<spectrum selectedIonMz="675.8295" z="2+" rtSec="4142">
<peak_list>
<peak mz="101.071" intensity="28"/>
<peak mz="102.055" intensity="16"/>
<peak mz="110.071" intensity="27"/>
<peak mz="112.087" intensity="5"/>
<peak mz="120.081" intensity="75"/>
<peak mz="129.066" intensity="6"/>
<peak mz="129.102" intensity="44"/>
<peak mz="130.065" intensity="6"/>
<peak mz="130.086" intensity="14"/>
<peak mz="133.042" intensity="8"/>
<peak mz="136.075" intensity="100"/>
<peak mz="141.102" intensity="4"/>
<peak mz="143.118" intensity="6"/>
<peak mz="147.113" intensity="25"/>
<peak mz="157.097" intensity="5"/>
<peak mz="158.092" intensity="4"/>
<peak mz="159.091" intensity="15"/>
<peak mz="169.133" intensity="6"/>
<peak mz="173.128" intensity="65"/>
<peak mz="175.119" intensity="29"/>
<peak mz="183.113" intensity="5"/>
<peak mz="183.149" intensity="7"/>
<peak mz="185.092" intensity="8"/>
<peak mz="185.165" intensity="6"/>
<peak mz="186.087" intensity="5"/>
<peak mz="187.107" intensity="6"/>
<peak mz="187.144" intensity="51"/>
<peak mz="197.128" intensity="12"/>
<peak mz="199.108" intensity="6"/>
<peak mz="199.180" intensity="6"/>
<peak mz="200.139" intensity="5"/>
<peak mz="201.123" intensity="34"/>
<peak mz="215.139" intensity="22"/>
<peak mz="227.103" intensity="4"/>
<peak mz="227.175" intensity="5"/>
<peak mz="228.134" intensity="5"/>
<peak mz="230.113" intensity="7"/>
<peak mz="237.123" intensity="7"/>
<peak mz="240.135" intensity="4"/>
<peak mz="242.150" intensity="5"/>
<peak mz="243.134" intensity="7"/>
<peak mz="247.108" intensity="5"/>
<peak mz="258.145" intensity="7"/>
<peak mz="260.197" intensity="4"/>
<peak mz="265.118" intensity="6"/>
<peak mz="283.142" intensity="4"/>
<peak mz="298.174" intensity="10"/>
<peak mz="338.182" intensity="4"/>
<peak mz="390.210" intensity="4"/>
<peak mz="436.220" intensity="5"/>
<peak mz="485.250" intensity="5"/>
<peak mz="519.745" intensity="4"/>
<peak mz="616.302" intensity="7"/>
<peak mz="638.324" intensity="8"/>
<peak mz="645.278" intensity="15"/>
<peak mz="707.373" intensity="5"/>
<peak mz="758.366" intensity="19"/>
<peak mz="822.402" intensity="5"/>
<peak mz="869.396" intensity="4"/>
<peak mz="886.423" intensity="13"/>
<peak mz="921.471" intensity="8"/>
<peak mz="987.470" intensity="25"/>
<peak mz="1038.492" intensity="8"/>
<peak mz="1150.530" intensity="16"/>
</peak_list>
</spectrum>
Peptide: SLYTQLC[Carbamidomethyl]FYR, probability 0.99
Molecular formula: C62H91N15O17S
Calculated mass: 1349.6438 Da
Intensity explained: 54%
Backbone bonds with an ion: 8 of 9
Protein match: DNA polymerase alpha catalytic subunit (POLA1, P09884)
Location: 1387-1396
Species: Homo sapiens
Neutral mass: 1349.644 Da
Residues whose order the peaks leave open: S1-L2
Fragment assignments: 101.071 (Q immonium) | 112.087 (R-NH3 immonium) | 120.081 (F immonium) | 133.042 (C(cam) immonium) | 136.075 (Y immonium) | 158.092 (y1-NH3) | 173.128 (a2) | 175.119 (y1) | 183.113 (b2-H2O) | 201.123 (b2) | 230.113 (TQ internal) | 237.123 (YT-CO internal) | 242.150 (QL internal) | 247.108 (YT-H2O internal) | 265.118 (YT internal) | 338.182 (y2) | 485.250 (y3) | 645.278 (y4) | 758.366 (y5) | 869.396 (y6-NH3) | 886.423 (y6) | 987.470 (y7) | 1150.530 (y8)

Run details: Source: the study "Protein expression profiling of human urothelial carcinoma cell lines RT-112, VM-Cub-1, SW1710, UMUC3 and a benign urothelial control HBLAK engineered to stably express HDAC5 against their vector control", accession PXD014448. The sample originates from Homo sapiens. The sample: strain: UM-UC-3; material: cultured cells; genotype: empty vector control; health: urothelial carcinoma; medium: DMEM GlutaMAX with 10% fetal calf serum. Protein digestion was performed with trypsin. Recorded with HCD fragmentation (instrument: Q Exactive).